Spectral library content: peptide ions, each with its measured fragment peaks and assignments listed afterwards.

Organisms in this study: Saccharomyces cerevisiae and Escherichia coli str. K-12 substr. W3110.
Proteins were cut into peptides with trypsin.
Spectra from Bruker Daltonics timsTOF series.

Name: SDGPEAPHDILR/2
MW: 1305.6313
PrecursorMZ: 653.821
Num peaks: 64
260.097 3
355.161 4 int. GPEA
381.143 3
402.287 4
411.237 5 y7++
418.232 8
422.166 4
440.180 3
441.163 2
458.193 3
465.169 8
468.170 2 b5-H2O
486.183 3 b5
488.265 2
489.257 3
506.274 3
511.214 3
516.317 8 y4
528.259 2
535.272 2
539.215 8 b6-H2O
539.234 2
544.280 5 y10-NH3++
552.792 18 y10++
553.304 6
557.223 9 b6
570.697 2
575.271 2
584.285 2
605.280 3
605.300 2
615.302 3
618.846 2
620.761 2
627.253 2
635.810 2
636.351 10 y5-NH3
675.314 2
690.402 3
704.286 5
711.376 2
732.418 2 y6-H2O
733.403 8 y6-NH3
750.425 100 y6
764.357 2
773.308 4
819.423 2
821.462 21 y7
831.435 3
832.452 2
847.480 2
890.388 3
906.359 4 b9
917.467 2
950.405 2
950.514 9 y8
965.429 2
966.427 2
1047.557 19 y9
1077.451 4
1106.569 3
1219.604 8 y11
1288.621 12
1307.638 27
Estimated confidence: 99%

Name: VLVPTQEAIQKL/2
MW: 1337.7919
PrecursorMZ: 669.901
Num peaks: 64
213.154 2
213.162 3 b2
213.193 2
260.195 3 y2
298.176 2 int. VPT
304.165 3
367.193 2
409.279 1 b4
415.209 2
424.220 2
437.712 2
438.219 4
441.177 2
442.231 1 int. QEAI
456.204 5 int. PTQE
496.274 1
496.287 2
499.245 2
501.338 4 y4
506.281 3
527.242 11 int. PTQEA
529.302 2
548.275 1
555.275 2
556.267 1
560.768 2
563.826 11 y10++
564.320 3
572.368 4 y5
574.765 3
612.332 2
622.310 2
640.330 16 int. PTQEAI
642.850 2
657.358 3
701.416 5 y6
702.355 2
716.352 2
734.371 2
746.353 2
768.389 8
799.432 4
811.447 2
839.466 3
861.376 2
867.460 6
874.418 3
878.454 2
896.474 9
902.439 3
912.520 2 y8-H2O
914.500 4
930.526 13 y8
1007.431 1
1009.570 4 y9-H2O
1010.551 2 y9-NH3
1010.588 2
1027.576 100 y9
1084.543 2
1094.519 6
1126.640 12 y10
1148.519 8
1293.561 7
1310.575 17
Estimated confidence: 99%